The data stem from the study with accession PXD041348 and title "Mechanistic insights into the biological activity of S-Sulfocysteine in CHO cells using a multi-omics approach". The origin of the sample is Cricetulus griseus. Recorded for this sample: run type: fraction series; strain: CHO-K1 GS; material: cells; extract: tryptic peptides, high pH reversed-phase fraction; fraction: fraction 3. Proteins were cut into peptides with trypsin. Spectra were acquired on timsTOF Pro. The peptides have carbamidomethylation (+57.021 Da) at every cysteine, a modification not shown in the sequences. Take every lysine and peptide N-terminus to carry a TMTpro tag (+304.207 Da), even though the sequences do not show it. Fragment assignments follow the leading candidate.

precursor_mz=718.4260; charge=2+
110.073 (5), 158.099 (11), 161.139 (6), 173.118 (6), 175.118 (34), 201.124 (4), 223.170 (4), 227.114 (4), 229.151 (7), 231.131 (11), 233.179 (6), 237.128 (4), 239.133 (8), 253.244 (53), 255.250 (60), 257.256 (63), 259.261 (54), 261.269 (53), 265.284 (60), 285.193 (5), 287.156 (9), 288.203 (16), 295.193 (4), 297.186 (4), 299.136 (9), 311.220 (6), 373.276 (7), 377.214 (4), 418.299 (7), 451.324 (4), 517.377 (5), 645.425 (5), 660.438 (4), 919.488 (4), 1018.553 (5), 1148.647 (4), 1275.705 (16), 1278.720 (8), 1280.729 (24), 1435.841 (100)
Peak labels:
mz,ion
175.12,y1
288.20,y2
418.30,b1
645.43,b3
919.49,y8
1018.55,y9
1148.65,b8
1435.84,precursor
Proposed peptide: LVQSTLSDLR
ID confidence: 0.90
Alternatives: none
Elemental formula: C56[13C]7H111N15[15N]2O20
Theoretical neutral mass: 1434.8367 Da
Matched intensity: 25%
Bonds covered: 5 of 9
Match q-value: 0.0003
Precursor neutral mass: 1434.837 Da